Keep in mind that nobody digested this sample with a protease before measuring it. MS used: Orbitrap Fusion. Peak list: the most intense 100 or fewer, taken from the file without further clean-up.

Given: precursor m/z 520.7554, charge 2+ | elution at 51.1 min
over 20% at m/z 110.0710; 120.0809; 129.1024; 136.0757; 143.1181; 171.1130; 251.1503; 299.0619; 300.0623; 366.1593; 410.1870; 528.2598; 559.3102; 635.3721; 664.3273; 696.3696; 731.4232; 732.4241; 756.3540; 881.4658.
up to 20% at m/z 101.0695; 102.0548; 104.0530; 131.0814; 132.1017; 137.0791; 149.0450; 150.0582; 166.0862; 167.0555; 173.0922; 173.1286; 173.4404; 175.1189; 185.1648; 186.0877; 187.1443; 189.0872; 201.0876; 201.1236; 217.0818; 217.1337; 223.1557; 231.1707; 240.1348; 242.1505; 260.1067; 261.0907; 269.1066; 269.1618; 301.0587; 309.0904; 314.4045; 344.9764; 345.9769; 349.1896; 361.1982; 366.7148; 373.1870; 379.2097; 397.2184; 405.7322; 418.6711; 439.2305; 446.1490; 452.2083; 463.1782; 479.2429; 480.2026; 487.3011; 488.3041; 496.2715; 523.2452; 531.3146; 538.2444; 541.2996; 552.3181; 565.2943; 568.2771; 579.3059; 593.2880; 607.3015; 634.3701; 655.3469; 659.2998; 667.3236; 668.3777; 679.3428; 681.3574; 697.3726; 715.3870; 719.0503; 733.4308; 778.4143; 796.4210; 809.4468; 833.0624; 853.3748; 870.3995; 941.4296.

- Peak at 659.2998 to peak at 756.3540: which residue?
  Delta = 97.0542; match: proline (P) (residue mass 97.0528).

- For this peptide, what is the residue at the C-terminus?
  Methionine [M].

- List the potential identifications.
  VANPMHLQM (very strong)

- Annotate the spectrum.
  Q immonium (101.0695); M immonium (104.0530); H immonium (110.0710); a_2+ (143.1181); y_1+ (150.0582); b_2+ (171.1130); y_2-H2O+ (260.1067); y_2-NH3+ (261.0907); int. PMH (366.1593); int. HLQ (379.2097); int. PMHL (479.2429); int. NPMH (480.2026); y_4+ (528.2598); int. PMHLQ (607.3015); y_5+ (659.2998); y_6+ (756.3540); y_7-NH3+ (853.3748); y_7+ (870.3995); y_8+ (941.4296)

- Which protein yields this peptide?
  Prolyl 3-hydroxylase 3 (P3H3, Q8IVL6), residues 182 to 190.

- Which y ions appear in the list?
  y1, y4, y5, y6, y7 and y8.